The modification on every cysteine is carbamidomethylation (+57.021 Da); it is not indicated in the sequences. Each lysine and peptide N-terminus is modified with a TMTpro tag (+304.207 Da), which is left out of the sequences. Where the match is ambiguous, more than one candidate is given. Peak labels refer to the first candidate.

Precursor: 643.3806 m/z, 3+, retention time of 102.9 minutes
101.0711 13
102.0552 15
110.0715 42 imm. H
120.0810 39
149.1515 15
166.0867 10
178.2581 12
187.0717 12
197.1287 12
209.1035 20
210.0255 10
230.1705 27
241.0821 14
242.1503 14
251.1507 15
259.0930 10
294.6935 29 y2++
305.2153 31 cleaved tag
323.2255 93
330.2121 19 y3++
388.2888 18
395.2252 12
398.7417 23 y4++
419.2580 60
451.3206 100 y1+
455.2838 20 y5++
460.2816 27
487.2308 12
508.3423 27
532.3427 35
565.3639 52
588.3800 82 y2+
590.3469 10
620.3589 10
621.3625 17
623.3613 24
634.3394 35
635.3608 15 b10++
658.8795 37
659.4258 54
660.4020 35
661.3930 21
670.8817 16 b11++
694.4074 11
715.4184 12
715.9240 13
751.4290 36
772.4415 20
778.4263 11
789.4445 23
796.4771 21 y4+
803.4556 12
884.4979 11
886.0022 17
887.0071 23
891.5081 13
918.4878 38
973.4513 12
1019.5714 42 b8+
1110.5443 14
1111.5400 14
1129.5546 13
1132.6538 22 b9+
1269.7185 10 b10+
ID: GALSALSDLHAHK (confidence 0.60); alternatively anything else (confidence 0.40)

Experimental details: The sample originates from Mus musculus. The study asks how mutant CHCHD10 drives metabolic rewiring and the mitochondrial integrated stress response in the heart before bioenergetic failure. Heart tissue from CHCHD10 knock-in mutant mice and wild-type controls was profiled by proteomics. Conditions of this sample: material: heart. Peptides were produced with trypsin as the protease. How were the spectra acquired? On Orbitrap Fusion Lumos, using HCD.